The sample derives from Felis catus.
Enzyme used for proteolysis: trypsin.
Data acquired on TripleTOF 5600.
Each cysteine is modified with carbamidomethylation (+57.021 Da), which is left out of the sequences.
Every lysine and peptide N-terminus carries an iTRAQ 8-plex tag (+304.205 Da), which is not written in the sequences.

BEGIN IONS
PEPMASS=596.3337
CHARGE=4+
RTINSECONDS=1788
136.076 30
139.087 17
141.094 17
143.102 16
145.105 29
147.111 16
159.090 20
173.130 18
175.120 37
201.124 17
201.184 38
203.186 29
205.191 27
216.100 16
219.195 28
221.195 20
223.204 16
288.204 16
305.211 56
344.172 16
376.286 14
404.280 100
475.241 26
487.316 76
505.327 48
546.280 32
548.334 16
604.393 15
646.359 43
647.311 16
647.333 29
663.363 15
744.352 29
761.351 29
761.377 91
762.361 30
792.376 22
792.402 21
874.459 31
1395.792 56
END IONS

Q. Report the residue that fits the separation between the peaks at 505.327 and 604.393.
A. The gap amounts to 99.066; the matching residue is valine (V) at residue mass 99.068.

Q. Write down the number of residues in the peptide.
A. It has 15 residues.

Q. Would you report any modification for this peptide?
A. None to report.

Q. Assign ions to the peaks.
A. 175.120 -> y(1) +R, 475.241 -> y(3) +NW, 546.280 -> y(4) +A, 647.333 -> y(5) +T, 761.377 -> y(6) +N, 874.459 -> y(7) +I, 404.280 -> b(1) +V, 505.327 -> b(2) +T, 604.393 -> b(3) +V, 1395.792 -> b(7), 344.172 -> y(2)-17, 744.352 -> y(6)-17, 487.316 -> b(2)-18, 376.286 -> a(1), 173.130 -> int. TV-28, 201.124 -> int. TV, 216.100 -> int. NT, 548.334 -> int. DK, 663.363 -> int. DKD, 792.402 -> int. EDKD, 159.090 -> immonium W, 305.211 -> intact tag

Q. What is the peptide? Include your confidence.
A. VTVEDKDLINTANWR
Confidence: 99%

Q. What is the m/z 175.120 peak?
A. m/z 175.120 corresponds to y(1), i.e. the last residue (R), charge 1+.